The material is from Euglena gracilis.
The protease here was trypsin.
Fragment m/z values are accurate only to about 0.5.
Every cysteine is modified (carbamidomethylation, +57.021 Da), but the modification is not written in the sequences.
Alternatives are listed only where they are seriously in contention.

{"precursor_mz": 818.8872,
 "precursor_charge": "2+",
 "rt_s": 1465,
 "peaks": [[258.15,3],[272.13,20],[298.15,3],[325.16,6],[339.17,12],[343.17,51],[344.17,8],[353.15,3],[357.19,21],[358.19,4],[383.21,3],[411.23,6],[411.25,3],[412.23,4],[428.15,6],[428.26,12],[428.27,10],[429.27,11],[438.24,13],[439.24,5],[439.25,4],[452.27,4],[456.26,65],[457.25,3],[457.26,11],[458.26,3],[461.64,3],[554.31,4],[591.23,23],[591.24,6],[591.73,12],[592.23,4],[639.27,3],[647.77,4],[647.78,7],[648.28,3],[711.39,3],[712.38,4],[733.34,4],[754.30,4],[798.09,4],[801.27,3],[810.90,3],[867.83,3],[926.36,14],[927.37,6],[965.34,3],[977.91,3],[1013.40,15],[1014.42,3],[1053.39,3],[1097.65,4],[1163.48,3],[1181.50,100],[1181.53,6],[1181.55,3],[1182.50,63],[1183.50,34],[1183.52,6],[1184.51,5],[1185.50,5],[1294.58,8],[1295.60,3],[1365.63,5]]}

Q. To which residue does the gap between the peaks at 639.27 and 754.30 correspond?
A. Observed difference: 115.03. Matching residue: aspartate (D). Residue mass: 115.03.

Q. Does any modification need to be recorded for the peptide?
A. No, none to report.

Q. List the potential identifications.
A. TAVALPASGDDEEYAK (prob. 0.99)

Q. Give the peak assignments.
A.
  272.13 b3+
  325.16 b4-H2O+
  343.17 b4+
  428.26 a5+
  438.24 b5-H2O+
  456.26 b5+
  457.25 b5+ isotope
  591.23 y11++
  639.27 y5+
  647.78 y12++
  711.39 b8+
  754.30 y6+
  926.36 y8+
  927.37 y8+ isotope
  1013.40 y9+
  1014.42 y9+ isotope
  1163.48 y11-H2O+
  1181.50 y11+
  1294.58 y12+
  1295.60 y12+ isotope
  1365.63 y13+

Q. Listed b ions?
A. b3, b4, b5 and b8.

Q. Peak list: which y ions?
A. y5, y6, y8, y9, y11, y12 and y13.